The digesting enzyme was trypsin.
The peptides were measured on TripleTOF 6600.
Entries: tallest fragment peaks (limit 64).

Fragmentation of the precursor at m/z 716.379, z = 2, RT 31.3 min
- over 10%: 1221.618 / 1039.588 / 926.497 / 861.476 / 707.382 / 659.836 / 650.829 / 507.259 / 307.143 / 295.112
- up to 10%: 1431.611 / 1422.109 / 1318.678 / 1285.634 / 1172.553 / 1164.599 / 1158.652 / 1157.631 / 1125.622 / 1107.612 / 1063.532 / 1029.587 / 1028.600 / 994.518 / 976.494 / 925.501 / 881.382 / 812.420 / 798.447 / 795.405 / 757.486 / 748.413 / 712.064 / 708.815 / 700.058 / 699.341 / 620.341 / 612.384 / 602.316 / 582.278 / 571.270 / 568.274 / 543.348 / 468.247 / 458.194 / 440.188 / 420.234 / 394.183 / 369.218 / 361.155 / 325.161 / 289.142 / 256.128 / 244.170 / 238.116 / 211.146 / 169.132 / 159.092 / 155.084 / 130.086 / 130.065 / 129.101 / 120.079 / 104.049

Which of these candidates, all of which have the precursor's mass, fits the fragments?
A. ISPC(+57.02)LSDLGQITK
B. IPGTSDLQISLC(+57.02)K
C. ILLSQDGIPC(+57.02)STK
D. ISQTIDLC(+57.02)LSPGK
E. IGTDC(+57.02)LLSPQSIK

IPGTSDLQISLC(+57.02)K, listed as B.

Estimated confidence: 0.99
Peak annotations: 307.143 -> y2, 420.234 -> y3, 507.259 -> y4, 620.341 -> y5, 748.413 -> y6, 861.476 -> y7, 976.494 -> y8, 1063.532 -> y9, 1164.599 -> y10, 1221.618 -> y11, 1318.678 -> y12, 659.836 -> y12 2+, 211.146 -> b2, 369.218 -> b4, 571.270 -> b6, 812.420 -> b8, 925.501 -> b9, 1125.622 -> b11, 1285.634 -> b12, 129.101 -> y1-H2O, 130.086 -> y1-NH3, 602.316 -> y11-H2O 2+, 650.829 -> y12-H2O 2+, 994.518 -> b10-H2O, 1107.612 -> b11-H2O, 707.382 -> precursor-H2O 2+, 256.128 -> PGT internal, 361.155 -> SLC(+57.02) internal